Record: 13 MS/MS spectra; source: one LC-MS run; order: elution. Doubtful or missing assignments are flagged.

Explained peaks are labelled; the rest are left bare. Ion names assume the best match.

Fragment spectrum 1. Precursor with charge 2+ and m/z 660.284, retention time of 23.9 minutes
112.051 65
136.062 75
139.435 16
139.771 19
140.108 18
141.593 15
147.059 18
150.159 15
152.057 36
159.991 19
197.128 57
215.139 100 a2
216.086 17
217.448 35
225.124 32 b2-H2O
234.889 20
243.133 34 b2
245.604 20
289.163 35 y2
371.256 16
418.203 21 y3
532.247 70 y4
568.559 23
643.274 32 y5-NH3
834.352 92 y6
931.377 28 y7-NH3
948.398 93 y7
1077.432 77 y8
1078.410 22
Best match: ELENC(+71.04)QNENR
P(correct): 75%
Competing matches: none found

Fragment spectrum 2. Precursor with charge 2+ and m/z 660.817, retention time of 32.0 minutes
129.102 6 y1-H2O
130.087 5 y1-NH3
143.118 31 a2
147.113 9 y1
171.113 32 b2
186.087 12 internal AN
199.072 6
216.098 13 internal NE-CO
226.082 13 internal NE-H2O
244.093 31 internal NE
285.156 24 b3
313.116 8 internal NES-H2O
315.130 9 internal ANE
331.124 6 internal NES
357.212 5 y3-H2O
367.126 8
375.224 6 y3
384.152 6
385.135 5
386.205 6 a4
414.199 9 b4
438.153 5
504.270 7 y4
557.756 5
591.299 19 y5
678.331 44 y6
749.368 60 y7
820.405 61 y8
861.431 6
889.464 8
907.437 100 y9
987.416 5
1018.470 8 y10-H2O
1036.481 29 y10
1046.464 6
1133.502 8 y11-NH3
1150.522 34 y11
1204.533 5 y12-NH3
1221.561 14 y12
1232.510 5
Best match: VANESAASSES(+27.99)IK
P(correct): 85%
Competing matches: none found

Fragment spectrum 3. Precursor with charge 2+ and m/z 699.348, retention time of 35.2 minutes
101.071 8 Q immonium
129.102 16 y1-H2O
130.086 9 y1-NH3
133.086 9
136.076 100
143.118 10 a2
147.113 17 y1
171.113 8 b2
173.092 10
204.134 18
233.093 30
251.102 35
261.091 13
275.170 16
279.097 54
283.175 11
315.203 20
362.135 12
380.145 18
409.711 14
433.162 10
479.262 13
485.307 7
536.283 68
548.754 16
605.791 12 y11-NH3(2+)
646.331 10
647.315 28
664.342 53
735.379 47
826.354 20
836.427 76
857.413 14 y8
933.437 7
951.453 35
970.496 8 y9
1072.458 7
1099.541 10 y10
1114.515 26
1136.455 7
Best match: AVQEITSHVDGNK
P(correct): 75%
Competing matches: none found

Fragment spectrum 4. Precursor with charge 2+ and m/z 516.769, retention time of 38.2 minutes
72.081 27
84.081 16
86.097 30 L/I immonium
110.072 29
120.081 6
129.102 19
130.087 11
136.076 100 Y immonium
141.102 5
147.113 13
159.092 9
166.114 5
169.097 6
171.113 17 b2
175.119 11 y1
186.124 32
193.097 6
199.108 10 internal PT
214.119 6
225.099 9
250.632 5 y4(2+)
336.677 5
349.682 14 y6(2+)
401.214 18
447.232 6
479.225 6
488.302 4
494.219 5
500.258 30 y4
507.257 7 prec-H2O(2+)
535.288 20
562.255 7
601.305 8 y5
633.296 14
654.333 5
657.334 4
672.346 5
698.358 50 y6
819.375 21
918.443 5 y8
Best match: IGYPTPNNR at M+1
P(correct): 99%
Competing matches: none found

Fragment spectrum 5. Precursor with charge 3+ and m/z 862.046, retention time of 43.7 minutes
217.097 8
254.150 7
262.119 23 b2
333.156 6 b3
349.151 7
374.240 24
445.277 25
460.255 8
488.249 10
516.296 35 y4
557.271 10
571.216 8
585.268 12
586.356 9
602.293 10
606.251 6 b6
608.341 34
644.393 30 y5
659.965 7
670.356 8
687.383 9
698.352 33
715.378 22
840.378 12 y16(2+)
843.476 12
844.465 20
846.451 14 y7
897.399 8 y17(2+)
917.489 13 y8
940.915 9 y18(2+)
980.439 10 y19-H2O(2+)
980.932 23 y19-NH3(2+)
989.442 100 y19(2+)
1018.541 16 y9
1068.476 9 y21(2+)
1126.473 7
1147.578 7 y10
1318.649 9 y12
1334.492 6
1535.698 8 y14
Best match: FNADGTPSNGSGC(+57.02)GNETASDKPLMR at M+1
P(correct): 99%
Competing matches: none found

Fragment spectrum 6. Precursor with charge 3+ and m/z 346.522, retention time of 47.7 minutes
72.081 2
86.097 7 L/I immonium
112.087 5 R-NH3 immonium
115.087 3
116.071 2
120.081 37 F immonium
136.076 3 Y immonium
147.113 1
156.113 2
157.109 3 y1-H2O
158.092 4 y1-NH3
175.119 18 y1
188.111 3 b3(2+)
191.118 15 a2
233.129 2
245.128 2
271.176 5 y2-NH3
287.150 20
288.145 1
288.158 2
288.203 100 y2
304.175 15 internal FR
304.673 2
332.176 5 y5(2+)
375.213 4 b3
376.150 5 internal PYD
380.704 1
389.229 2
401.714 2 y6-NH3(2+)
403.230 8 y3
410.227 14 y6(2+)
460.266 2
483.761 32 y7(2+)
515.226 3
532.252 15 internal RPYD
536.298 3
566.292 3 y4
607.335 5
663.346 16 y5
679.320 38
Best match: AFRPYDLR
P(correct): 99%
Competing matches: none found

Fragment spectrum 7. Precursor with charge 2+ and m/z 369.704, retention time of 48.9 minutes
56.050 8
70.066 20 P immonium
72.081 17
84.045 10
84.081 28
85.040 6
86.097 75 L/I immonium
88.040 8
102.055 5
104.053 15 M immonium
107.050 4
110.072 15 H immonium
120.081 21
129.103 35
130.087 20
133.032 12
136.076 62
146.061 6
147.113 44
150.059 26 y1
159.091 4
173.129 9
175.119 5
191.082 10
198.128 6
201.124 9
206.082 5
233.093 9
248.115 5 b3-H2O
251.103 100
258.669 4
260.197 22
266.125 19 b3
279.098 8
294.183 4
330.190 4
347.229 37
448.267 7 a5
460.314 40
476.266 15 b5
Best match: GAHPILM
P(correct): 50%
Competing matches: none found

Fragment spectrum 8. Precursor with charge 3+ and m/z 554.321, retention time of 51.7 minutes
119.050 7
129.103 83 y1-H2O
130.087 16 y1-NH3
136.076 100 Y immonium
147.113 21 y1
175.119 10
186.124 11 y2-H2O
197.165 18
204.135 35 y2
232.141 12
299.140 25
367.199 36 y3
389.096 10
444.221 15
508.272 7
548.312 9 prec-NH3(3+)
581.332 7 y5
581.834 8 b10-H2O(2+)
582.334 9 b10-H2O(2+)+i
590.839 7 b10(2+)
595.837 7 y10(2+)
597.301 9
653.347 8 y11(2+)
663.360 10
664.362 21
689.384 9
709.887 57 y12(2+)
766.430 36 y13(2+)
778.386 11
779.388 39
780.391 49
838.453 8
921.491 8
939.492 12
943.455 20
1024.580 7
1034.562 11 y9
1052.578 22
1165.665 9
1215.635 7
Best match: KIIDRPDQLTIYGK at M+1
P(correct): 99%
Competing matches: none found

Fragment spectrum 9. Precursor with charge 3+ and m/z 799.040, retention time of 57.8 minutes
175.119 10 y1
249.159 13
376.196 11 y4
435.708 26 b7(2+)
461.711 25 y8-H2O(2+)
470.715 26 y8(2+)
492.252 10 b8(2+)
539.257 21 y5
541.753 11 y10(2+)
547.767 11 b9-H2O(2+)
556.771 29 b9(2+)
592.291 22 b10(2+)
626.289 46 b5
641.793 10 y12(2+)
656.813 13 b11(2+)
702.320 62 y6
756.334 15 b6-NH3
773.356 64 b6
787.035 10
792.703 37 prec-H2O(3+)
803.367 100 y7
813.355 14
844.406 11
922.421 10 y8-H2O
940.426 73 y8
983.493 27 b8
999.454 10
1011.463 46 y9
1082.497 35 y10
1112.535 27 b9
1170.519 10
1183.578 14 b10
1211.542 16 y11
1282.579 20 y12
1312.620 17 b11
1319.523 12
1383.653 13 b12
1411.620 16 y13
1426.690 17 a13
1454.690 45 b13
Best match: QERPDFPIEAEAAHTYYSGGR at M+1
P(correct): 99%
Competing matches: none found

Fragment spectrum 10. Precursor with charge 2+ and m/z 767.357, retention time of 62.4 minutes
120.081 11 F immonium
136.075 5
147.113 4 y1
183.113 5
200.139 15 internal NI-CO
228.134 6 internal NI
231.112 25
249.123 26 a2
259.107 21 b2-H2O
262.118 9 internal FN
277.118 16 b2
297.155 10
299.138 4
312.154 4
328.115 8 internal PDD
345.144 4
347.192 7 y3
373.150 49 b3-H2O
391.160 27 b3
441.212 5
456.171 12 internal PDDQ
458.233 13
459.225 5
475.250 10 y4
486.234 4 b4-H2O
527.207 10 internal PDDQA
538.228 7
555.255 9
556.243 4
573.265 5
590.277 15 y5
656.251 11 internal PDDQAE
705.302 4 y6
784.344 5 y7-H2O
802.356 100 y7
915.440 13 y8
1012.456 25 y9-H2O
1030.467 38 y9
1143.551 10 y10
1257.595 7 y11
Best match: EFNIS(+27.99)IPDDQAEK
P(correct): 90%
Competing matches: none found

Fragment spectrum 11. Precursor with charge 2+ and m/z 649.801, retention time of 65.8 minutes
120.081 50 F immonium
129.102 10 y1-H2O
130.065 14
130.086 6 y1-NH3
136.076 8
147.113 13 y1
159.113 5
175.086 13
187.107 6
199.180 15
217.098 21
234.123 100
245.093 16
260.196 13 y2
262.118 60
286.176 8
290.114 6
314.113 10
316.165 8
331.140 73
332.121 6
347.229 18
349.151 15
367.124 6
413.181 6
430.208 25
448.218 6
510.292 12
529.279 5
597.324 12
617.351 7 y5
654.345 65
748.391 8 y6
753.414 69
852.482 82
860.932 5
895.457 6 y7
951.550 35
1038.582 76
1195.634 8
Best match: EDGTFMLEDIK at M+1
P(correct): 90%
Competing matches: none found

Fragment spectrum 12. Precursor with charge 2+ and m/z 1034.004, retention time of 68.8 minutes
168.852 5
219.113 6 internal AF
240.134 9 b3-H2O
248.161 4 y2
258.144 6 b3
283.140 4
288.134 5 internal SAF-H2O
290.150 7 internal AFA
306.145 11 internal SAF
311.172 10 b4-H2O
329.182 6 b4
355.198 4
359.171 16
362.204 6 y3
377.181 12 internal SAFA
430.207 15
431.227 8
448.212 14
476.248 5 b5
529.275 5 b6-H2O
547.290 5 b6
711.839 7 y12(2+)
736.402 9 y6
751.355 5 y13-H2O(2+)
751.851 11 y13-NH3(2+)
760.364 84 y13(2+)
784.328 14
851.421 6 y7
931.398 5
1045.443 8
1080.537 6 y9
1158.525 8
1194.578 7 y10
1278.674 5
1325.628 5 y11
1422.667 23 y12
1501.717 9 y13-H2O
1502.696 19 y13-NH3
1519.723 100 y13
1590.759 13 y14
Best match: AVSAFAPPMNTQDFNLNTK at M+1
P(correct): 99%
Competing matches: none found

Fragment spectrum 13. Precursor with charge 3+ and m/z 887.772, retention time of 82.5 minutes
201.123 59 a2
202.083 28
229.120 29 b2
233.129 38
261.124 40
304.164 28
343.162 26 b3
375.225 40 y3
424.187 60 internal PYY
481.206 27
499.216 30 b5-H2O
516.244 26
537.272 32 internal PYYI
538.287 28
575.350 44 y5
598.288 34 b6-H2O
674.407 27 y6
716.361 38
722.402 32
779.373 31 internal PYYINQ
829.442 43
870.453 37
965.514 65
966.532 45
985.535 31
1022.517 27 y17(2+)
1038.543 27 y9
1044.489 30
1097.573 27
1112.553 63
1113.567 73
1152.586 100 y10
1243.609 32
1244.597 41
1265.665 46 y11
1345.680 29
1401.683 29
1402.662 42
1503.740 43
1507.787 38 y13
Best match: DLNSSVPYYINQINNSYVTVLDK at M+2
P(correct): 60%
Competing matches: DLNSSVPYYIN(+0.98)QINNSYVTVLDK at M+1 25%; DLNSSVPYYINQ(+0.98)INNSYVTVLDK at M+1 5%
A deamidated peptide is hard to tell from a heavier isotope of the unmodified one.

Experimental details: Species of origin: Segatella baroniae B14. The peptides result from digestion with trypsin. Acquisition details: instrument Q Exactive HF, fragmentation HCD.